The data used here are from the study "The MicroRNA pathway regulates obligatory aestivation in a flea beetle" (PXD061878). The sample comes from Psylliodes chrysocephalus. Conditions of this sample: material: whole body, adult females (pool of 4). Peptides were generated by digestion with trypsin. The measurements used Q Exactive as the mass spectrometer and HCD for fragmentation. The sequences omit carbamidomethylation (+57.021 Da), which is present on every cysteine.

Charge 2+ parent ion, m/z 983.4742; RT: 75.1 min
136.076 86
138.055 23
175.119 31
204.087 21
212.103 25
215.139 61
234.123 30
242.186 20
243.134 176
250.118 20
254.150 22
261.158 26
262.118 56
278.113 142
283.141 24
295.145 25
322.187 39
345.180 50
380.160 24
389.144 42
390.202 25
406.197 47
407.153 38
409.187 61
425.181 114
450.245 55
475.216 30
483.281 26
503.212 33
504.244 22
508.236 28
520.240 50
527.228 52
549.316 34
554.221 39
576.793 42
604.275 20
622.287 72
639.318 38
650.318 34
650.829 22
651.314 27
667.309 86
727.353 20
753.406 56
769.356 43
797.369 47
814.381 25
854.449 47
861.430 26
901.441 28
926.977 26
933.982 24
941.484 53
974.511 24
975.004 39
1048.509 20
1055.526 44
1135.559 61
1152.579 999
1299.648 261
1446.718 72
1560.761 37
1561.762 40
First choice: LEYNFFPNSTGFVQFR - 99%
Molecular formula: C94H128N22O25
Matched intensity: 78%
Stretches of unproven order: L1-E2, G11-F12
Peaks accounted for:
175.119	y1
322.187	y2
450.245	y3
549.316	y4
753.406	y6
854.449	y7
941.484	y8
1055.526	y9
1152.579	y10
576.793	y10++
1299.648	y11
1446.718	y12
1560.761	y13
243.134	b2
406.197	b3
520.240	b4
667.309	b5
814.381	b6
1135.559	y10-NH3
503.212	b4-NH3
215.139	a2
639.318	a5
212.103	PN internal
234.123	NF-CO internal
250.118	YN-CO internal
262.118	NF internal
278.113	YN internal
295.145	FF internal
389.144	EYN-H2O internal
407.153	EYN internal
409.187	NFF internal
425.181	YNF internal
554.221	EYNF internal
604.275	PNSTGF internal
136.076	immonium Y
1561.762	y13 M+1